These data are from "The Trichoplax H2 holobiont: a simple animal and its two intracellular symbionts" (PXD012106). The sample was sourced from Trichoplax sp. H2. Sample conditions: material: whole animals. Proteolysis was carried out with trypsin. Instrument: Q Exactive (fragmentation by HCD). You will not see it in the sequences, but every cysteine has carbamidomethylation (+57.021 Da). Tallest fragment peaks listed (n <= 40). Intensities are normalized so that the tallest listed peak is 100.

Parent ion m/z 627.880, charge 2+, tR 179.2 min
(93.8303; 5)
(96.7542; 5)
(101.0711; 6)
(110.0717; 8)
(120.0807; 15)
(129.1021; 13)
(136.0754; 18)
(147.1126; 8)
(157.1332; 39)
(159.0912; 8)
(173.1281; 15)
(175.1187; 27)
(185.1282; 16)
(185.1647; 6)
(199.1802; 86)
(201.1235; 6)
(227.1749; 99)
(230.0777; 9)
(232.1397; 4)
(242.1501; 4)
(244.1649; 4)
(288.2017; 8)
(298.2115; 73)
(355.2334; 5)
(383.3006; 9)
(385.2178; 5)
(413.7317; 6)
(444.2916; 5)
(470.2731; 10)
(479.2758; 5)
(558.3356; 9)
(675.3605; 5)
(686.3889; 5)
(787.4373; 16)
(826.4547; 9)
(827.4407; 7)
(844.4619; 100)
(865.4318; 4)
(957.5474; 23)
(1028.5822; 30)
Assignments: 175.1187 (y1), 288.2017 (y2), 444.2916 (y4), 558.3356 (y5), 686.3889 (y6), 787.4373 (y7), 844.4619 (y8), 957.5474 (y9), 479.2758 (y9^2), 1028.5822 (y10), 227.1749 (b2), 298.2115 (b3), 385.2178 (y7-18^2), 826.4547 (y8-18), 827.4407 (y8-17), 413.7317 (y8-18^2), 470.2731 (y9-18^2), 199.1802 (a2), 157.1332 (int(LA-28)), 185.1282 (int(LA)), 242.1501 (int(AIG)), 355.2334 (int(LAIG)), 101.0711 (imm Q)
Interpretation: LLAIGTQNGVIR
Confidence: almost certain, 99%
PTMs: none; Elemental formula: C55H99N17O16; Cleavages seen: 9 of 11; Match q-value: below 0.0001